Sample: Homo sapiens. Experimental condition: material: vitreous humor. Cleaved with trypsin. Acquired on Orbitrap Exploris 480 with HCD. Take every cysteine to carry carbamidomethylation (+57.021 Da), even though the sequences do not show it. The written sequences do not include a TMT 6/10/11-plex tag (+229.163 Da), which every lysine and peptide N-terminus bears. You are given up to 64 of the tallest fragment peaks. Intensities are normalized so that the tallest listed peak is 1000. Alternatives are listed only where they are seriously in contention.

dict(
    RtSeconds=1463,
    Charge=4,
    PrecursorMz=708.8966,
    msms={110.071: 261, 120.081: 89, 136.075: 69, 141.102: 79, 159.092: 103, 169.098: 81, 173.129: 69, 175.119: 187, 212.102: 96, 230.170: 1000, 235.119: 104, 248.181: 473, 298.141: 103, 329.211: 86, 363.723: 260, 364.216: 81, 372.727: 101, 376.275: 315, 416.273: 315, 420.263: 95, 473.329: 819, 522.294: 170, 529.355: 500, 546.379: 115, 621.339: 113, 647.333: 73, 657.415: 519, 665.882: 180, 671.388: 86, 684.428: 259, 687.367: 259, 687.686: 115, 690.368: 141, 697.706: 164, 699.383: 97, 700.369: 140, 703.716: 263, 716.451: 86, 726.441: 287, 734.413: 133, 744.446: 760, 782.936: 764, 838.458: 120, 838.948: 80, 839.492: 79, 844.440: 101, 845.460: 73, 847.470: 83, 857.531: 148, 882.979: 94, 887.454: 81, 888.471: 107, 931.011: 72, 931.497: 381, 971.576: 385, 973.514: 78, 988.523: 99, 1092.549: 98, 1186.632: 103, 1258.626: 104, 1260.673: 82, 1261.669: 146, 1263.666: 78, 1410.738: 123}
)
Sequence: SVLQSINPAEPHKECPNPK
Assignment confidence: 0.99
Modifications: only the fixed ones | Molecular formula: C116[13C]12H209N30[15N]3O36S | Precursor mass error: +0.0 ppm | From protein: Semaphorin-7A (SEMA7A, O75326) | Position in protein: 527-545 | Protein's organism: Homo sapiens | Observed mass: 2831.557 Da
Explained peaks: 110.07 (immonium H), 141.10 (int(PA-CO)), 169.10 (int(PA)), 212.10 (int(NP)), 230.17 (tag ion), 235.12 (int(PH)), 298.14 (int(PAE)), 376.28 (y1), 416.27 (b2), 473.33 (y2), 522.29 (y9 3+), 529.36 (b3), 621.34 (y12 3+), 657.42 (b4), 665.88 (y7 2+), 684.43 (y4), 716.45 (a5), 726.44 (b5-H2O), 734.41 (y8 2+), 744.45 (b5), 782.94 (y9 2+), 838.46 (y10-H2O 2+), 838.95 (y10-NH3 2+), 847.47 (y10 2+), 857.53 (b6), 882.98 (y11 2+), 931.50 (y12 2+), 971.58 (b7), 988.52 (y13 2+)